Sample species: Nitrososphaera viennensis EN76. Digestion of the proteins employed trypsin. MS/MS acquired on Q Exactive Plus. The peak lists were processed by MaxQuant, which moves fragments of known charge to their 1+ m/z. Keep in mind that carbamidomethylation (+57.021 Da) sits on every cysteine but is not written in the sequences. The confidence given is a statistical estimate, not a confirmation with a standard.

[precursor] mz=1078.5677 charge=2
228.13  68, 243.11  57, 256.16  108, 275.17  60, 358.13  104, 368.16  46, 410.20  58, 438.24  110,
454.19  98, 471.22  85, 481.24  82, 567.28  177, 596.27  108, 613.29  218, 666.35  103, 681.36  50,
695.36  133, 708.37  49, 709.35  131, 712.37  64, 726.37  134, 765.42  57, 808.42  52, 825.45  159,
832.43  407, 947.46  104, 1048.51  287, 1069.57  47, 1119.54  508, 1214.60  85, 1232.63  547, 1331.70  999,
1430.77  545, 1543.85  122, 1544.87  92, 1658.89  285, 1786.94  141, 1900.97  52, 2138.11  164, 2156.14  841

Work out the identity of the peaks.
y2 = 275.17 | y3 = 438.24 | y4 = 567.28 | y5 = 695.36 | y6 = 832.43 | y7 = 947.46 | y8 = 1048.51 | y9 = 1119.54 | y10 = 1232.63 | y11 = 1331.70 | y11^2+ = 666.35 | y12 = 1430.77 | y13 = 1543.85 | y14 = 1658.89 | y16 = 1786.94 | y17 = 1900.97 | b3 = 256.16 | b7 = 613.29 | b8 = 726.37 | b9 = 825.45 | y10-18 = 1214.60 | b5-17 = 410.20 | b6-17 = 481.24 | b7-17 = 596.27 | b8-18 = 708.37 | b8-17 = 709.35 | b9-17 = 808.42 | precursor-18^2+ = 1069.57 | precursor = 2156.14 | int(LN) = 228.13 | int(NGA) = 243.11 | int(NGAD) = 358.13

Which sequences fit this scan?
AALNGADLVVLATDHKEYQK 99%

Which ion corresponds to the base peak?
The peak at m/z 1331.70 is assigned to y11, which represents the last 11 residues (VLATDHKEYQK), charge 1+.

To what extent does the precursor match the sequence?
The error is -3.0 ppm relative to the theoretical m/z of 1078.5709.

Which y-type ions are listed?
y2, y3, y4, y5, y6, y7, y8, y9, y10, y11, y12, y13, y14, y16 and y17.